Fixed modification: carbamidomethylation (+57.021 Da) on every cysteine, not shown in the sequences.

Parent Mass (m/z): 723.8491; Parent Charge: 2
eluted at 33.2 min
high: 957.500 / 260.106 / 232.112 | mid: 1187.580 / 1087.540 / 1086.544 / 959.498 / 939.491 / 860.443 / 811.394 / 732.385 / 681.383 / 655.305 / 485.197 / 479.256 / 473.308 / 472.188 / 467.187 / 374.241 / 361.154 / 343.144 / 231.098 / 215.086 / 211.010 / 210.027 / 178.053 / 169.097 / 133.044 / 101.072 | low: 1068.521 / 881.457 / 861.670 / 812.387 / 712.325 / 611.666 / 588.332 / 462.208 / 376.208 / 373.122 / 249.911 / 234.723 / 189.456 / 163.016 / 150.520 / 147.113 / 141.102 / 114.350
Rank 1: CVTEPGAGSDVAGVK (confidence 99%)
Formula: C59H99N17O23S
Precursor mass error: +1.1 ppm
What each peak is:
- 147.11: y1
- 374.24: y4
- 473.31: y5
- 588.33: y6
- 732.39: y8
- 860.44: y10
- 957.50: y11
- 479.26: y11²⁺
- 1086.54: y12
- 1187.58: y13
- 260.11: b2
- 361.15: b3
- 939.49: y11-H2O
- 1068.52: y12-H2O
- 343.14: b3-H2O
- 472.19: b4-H2O
- 133.04: a1
- 232.11: a2
- 231.10: internal-TE
- 485.20: internal-PGAGSD
- 1087.54: y12+i

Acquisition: For digestion, trypsin was used. Measured on Q Exactive (HCD).